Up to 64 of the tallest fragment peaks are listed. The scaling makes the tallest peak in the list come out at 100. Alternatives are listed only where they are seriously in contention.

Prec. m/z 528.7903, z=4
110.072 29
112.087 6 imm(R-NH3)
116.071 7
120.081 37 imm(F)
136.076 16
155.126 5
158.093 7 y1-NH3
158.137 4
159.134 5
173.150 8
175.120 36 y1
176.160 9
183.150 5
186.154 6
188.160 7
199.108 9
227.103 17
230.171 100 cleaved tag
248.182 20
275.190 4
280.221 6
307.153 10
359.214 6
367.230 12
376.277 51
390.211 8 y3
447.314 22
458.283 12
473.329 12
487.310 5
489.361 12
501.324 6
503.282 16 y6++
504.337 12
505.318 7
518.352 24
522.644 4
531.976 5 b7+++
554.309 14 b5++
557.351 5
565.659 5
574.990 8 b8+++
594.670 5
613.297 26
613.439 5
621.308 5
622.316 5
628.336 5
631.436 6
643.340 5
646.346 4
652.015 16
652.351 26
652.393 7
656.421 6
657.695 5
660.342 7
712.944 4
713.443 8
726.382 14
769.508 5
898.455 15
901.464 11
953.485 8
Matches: {"[+229.1629]-FK[+229.1629]EEDEK[+229.1629]ESQR": "high, 90%"}
Modified residues: a TMT 6/10/11-plex tag on the N-terminus, a TMT 6/10/11-plex tag on K2 and a TMT 6/10/11-plex tag on K7; Molecular formula: C83[13C]12H153N20[15N]3O30; Mass error: -6.9 ppm; Bond coverage: 4 of 10; Stretches of unproven order: F1-D5, E6-K7, S9-Q10

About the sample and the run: Sample organism: Saccharomyces cerevisiae. The study asks which nuclear proteins change in abundance in the earliest stages of replicative aging in budding yeast. Nuclei from young daughter cells (about 0-2 generations) and moderately aged mother cells (about 6-7 generations) from mini-chemostat aging devices were compared by TMT proteomics, with 5 biological replicates per group multiplexed together. Proteins were subjected to digestion with trypsin. Acquired on Q Exactive.